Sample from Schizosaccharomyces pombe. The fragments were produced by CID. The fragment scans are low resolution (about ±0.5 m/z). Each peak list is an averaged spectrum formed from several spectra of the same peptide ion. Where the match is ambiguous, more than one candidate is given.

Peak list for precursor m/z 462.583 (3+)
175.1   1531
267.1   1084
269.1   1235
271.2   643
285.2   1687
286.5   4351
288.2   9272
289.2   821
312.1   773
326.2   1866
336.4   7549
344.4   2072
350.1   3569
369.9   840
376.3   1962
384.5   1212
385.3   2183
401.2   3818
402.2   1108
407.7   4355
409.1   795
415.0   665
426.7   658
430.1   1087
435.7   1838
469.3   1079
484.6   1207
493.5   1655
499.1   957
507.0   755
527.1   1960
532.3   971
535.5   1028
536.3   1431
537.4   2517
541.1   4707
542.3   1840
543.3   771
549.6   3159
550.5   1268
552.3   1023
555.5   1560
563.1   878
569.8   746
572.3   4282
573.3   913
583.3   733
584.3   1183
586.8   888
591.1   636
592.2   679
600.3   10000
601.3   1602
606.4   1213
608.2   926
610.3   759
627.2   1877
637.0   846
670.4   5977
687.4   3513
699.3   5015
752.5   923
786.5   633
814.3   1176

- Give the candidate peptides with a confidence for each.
  * FHAIMVDNGLLR: 99%

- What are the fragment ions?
  b5 600.3; y2 288.2; b6 699.3; b7++ 407.7; y5 572.3; y3 401.2; b6++ 350.1; y6 687.4; b10++ 549.6; y6++ 344.4; b2 285.2; b9++ 493.5; b5 isotope 601.3; y1 175.1; b11++ 606.4; b7 814.3; y3 isotope 402.2; b2-H2O 267.1; b4 469.3; y5 isotope 573.3; y9-H2O++ 507.0; b5-NH3 583.3; y2-NH3 271.2; y7 786.5

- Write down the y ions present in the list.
  y1, y2, y3, y5, y6 and y7.

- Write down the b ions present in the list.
  b2, b4, b5, b6, b7, b9, b10 and b11.